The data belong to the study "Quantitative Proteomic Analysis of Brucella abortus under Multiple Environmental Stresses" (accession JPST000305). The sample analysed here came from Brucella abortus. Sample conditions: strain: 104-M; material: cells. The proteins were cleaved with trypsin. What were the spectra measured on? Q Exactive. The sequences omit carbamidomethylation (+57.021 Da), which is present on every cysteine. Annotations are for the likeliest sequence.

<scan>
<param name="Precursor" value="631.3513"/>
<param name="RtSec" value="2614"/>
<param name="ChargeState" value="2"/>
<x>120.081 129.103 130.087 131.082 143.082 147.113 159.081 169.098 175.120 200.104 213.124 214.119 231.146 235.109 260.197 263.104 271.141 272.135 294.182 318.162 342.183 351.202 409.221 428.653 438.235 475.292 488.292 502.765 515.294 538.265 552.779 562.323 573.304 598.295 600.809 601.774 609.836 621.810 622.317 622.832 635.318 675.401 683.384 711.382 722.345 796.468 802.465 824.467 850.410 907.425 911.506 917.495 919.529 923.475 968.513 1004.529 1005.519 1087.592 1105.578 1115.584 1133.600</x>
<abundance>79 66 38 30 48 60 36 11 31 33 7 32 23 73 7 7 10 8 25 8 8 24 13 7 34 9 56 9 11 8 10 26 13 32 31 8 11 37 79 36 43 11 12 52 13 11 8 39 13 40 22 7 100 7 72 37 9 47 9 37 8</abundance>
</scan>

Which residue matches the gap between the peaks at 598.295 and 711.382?
The gap is 113.087, which matches leucine or isoleucine (L/I), residue mass 113.084.

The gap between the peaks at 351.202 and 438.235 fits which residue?
The gap amounts to 87.033; the matching residue is serine (S) at residue mass 87.032.

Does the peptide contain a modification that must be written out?
No, nothing to report.

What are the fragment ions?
{"y1": 147.113, "y2": 294.182, "y3": 351.202, "y4": 438.235, "y10": 1105.578, "b5": 598.295, "b6": 711.382, "b7": 824.467, "b8": 911.506, "b9": 968.513, "b10": 1115.584, "y1-H2O": 129.103, "y1-NH3": 130.087, "y10-H2O": 1087.592, "a6": 683.384, "a7": 796.468, "precursor-NH3^2": 622.832, "Imm-F": 120.081}

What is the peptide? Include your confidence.
* RPTENILSGFK, 99%

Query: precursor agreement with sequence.
The calculated m/z is 631.3486, so the error is +4.3 ppm.

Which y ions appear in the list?
y1, y2, y3, y4 and y10.

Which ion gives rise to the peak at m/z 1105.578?
The ion observed at m/z 1105.578 is y10. It represents the last 10 residues (PTENILSGFK), charge 1+.